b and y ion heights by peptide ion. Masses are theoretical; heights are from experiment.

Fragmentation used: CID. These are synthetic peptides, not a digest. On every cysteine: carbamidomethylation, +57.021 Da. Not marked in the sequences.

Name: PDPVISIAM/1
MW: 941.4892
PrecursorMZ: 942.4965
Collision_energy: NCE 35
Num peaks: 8
310.140 16 b3
409.208 42 b4
522.292 73 b5
534.296 11 y5
609.324 32 b6
722.408 58 b7
730.417 41 y7
793.445 100 b8

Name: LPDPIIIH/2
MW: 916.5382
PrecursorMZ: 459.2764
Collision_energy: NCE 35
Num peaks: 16
156.077 6 y1
211.144 5 b2
269.161 4 y2
296.694 3 y5++
326.171 14 b3
354.208 10 y6++
382.245 3 y3
402.734 100 y7++
423.224 2 b4
495.329 2 y4
536.308 2 b5
592.382 28 y5
649.392 4 b6
707.409 21 y6
762.476 7 b7
804.461 8 y7

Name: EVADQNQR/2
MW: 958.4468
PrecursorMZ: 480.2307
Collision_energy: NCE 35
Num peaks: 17
175.119 23 y1
229.118 20 b2
273.143 2 y4++
300.155 7 b3
303.178 27 y2
330.657 45 y5++
366.175 100 y6++
415.182 4 b4
415.709 4 y7++
417.220 74 y3
543.241 4 b5
545.279 54 y4
657.284 1 b6
660.306 77 y5
731.343 75 y6
785.342 6 b7
830.411 2 y7

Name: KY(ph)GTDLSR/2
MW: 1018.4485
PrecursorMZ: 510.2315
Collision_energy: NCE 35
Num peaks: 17
175.119 17 y1
245.635 1 y4++
262.151 9 y2
372.132 11 b2
375.235 100 y3
379.660 2 b6++
423.176 5 b7++
429.153 5 b3
446.184 5 y7++
490.262 15 y4
530.201 3 b4
591.310 3 y5
645.228 68 b5
648.331 40 y6
758.312 14 b6
845.344 9 b7
891.361 42 y7

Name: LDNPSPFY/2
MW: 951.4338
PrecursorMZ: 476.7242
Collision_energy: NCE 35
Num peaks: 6
182.081 2 y1
229.118 42 b2
343.161 2 b3
724.330 100 y6
771.367 4 b7
839.357 15 y7

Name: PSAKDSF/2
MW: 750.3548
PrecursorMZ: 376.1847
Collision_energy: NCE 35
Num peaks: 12
166.086 16 y1
185.092 22 b2
253.118 16 y2
256.129 2 b3
293.645 18 b6++
368.145 25 y3
384.224 4 b4
496.240 7 y4
499.251 13 b5
567.277 75 y5
586.283 13 b6
654.309 100 y6

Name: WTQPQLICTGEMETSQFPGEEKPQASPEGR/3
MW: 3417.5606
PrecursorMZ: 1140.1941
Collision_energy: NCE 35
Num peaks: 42
416.193 2 b3
458.236 1 y4
485.259 2 y9++
545.268 2 y5
616.305 2 y6
691.339 11 y13++
754.388 2 b6
764.873 3 y14++
828.902 2 y15++
841.416 11 y8
867.472 4 b7
872.418 4 y16++
922.942 3 y17++
969.511 2 y9
987.464 4 y18++
1027.503 2 b8
1052.984 5 y19++
1098.554 8 y10
1117.505 14 y20++
1128.551 5 b9
1196.540 9 y22++
1276.555 49 y23++
1284.618 2 y12
1289.583 1 b22++
1314.615 3 b11
1333.097 22 y24++
1338.109 1 b23++
1381.671 5 y13
1389.639 9 y25++
1437.657 2 b25++
1445.655 3 b12
1453.668 4 y26++
1481.173 3 b26++
1502.195 100 y27++
1528.739 2 y14
1529.700 1 b27++
1566.224 5 y28++
1574.698 2 b13
1594.221 1 b28++
1622.732 1 b29++
1743.830 1 y16
1890.836 1 b16

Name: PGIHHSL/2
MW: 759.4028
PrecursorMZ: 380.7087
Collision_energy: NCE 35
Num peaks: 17
110.071 2 imm. H
132.102 3 y1
155.081 15 b2
219.134 34 y2
247.130 2 y4++
268.166 10 b3
271.645 18 b5++
303.672 2 y5++
315.161 100 b6++
332.182 6 y6++
356.193 51 y3
405.224 37 b4
493.252 16 y4
542.283 42 b5
606.336 12 y5
629.315 7 b6
663.357 21 y6

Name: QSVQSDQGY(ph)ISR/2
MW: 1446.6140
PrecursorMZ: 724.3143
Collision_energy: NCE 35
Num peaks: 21
216.098 1 b2
262.151 18 y2
315.166 10 b3
375.235 40 y3
443.225 3 b4
459.689 2 y7++
567.235 47 y9++
616.769 21 y10++
618.265 11 y4
645.284 10 b6
660.285 2 y11++
675.286 51 y5
773.342 3 b7
803.345 9 y6
918.372 34 y7
1005.404 100 y8
1073.394 3 b9
1133.462 5 y9
1186.478 3 b10
1232.531 6 y10
1273.510 2 b11

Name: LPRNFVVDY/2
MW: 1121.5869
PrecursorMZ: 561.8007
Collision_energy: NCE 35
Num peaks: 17
182.081 6 y1
297.108 32 y2
364.216 8 b6++
367.245 1 b3
396.177 12 y3
413.750 7 b7++
471.264 100 b8++
481.288 3 b4
495.245 3 y4
505.259 7 y8++
628.357 5 b5
642.313 3 y5
727.425 37 b6
756.356 2 y6
826.493 67 b7
912.457 1 y7
941.520 15 b8

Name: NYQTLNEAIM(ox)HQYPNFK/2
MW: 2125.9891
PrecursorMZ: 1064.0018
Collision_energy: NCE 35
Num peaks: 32
406.172 7 b3
408.224 7 y3
505.277 89 y4
507.220 7 b4
620.304 4 b5
666.306 4 b11++
668.340 41 y5
730.335 4 b12++
796.399 19 y6
810.896 7 y13++
811.867 7 b13++
861.419 15 y14++
863.389 15 b7
917.415 26 b15++
925.449 15 y15++
933.458 44 y7
934.427 26 b8
990.949 19 b16++
1006.980 19 y16++
1047.510 22 b9
1080.493 30 y8
1193.577 22 y9
1194.546 15 b10
1264.614 41 y10
1331.605 19 b11
1393.657 19 y11
1459.663 33 b12
1507.700 37 y12
1620.784 7 y13
1622.727 100 b13
1721.832 11 y14
1833.823 7 b15

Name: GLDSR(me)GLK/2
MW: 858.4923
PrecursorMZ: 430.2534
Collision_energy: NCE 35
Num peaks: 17
147.113 15 y1
171.113 20 b2
260.197 1 y2
286.140 13 b3
287.687 75 y5++
300.659 1 b6++
317.218 11 y3
345.201 56 y6++
357.201 3 b7++
373.172 3 b4
401.743 15 y7++
487.335 5 y4
543.289 16 b5
574.367 44 y5
600.310 7 b6
689.394 89 y6
713.394 100 b7

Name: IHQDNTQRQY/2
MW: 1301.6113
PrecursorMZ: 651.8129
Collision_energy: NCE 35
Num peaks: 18
251.150 43 b2
310.140 2 y2
379.209 12 b3
466.241 11 y3
494.236 11 b4
497.247 6 b8++
526.741 2 y8++
561.276 66 b9++
594.299 8 y4
595.271 90 y9++
608.279 7 b5
695.347 8 y5
709.326 3 b6
809.390 20 y6
837.385 6 b7
924.417 28 y7
993.486 9 b8
1052.476 100 y8